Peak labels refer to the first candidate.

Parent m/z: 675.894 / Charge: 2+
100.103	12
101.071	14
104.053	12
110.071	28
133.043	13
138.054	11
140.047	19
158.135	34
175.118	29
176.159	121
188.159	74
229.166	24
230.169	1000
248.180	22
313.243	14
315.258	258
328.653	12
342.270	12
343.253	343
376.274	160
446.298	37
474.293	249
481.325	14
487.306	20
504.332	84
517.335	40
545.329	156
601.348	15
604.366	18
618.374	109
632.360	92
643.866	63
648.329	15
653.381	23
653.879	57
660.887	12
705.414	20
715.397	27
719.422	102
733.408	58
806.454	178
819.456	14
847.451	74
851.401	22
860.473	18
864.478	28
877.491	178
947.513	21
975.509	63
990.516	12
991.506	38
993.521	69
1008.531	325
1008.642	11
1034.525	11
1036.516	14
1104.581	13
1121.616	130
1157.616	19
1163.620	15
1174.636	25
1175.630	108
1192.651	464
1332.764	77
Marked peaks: 376.274 -> y1 | 504.332 -> y2 | 618.374 -> y3 | 719.422 -> y4 | 806.454 -> y5 | 877.491 -> y6 | 1008.531 -> y7 | 343.253 -> b1 | 474.293 -> b2 | 545.329 -> b3 | 632.360 -> b4 | 733.408 -> b5 | 847.451 -> b6 | 975.509 -> b7 | 487.306 -> y2-NH3 | 601.348 -> y3-NH3 | 990.516 -> y7-H2O | 991.506 -> y7-NH3 | 715.397 -> b5-H2O | 315.258 -> a1 | 446.298 -> a2 | 517.335 -> a3 | 604.366 -> a4 | 705.414 -> a5 | 819.456 -> a6 | 947.513 -> a7 | 101.071 -> imm. Q | 104.053 -> imm. M | 230.169 -> whole tag
Proposed sequence: [+229.1629]-IMASTNQK[+229.1629] (prob. 99%)
Theoretical neutral mass: 1349.7743 Da
Bond coverage: 7 of 7

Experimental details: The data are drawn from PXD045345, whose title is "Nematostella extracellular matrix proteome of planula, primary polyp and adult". The origin of the sample is Nematostella vectensis. The sample: material: decellularized mesoglea (extracellular matrix). Proteolytic enzyme: trypsin. Instrument = Q Exactive.